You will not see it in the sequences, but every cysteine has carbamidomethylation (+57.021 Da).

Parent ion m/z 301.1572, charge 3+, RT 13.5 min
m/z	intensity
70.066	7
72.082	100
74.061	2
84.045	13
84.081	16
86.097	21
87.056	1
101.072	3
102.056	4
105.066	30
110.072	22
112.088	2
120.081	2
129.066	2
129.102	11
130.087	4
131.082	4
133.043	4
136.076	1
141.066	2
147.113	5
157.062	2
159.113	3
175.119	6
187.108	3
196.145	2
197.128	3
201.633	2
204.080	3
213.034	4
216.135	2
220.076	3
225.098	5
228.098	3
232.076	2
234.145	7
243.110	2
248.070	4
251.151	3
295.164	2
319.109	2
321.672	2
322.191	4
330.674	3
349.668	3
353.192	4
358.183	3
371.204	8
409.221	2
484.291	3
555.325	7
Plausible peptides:
- VSCAIHSK: 99%
PTMs: only the fixed ones
Error: +1.1 ppm
Bonds covered: 6 of 7
Precursor neutral mass: 900.450 Da
Specificity: one end was not made by the enzyme
Order not shown by the fragments: V1-S2
Annotated peaks:
  147.11 y1
  74.06 y1(2+)
  234.15 y2
  371.20 y3
  484.29 y4
  555.33 y5
  358.18 y6(2+)
  187.11 b2
  129.10 y1-18
  130.09 y1-17
  216.14 y2-18
  353.19 y3-18
  349.67 y6-17(2+)
  159.11 a2
  204.08 internal CA-28
  220.08 internal SC-28
  225.10 internal HS
  232.08 internal CA
  248.07 internal SC
  251.15 internal IH
  319.11 internal SCA
  409.22 internal AIHS
  72.08 Imm-V
  84.08 Imm-K-17
  86.10 Imm-L/I
  110.07 Imm-H
  133.04 Imm-C(cam)

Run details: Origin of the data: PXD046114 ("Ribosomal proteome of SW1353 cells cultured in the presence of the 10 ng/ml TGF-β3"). Species of origin: Homo sapiens. Sample details: strain: SW1353; material: isolated ribosomes (cytoplasmic fraction); treatment: control (medium refresh); time: 3 days; medium: DMEM high glucose with 10% fetal calf serum; extract: sucrose cushion ribosome pellet. Digestion enzyme: trypsin. Instrument | Q Exactive HF.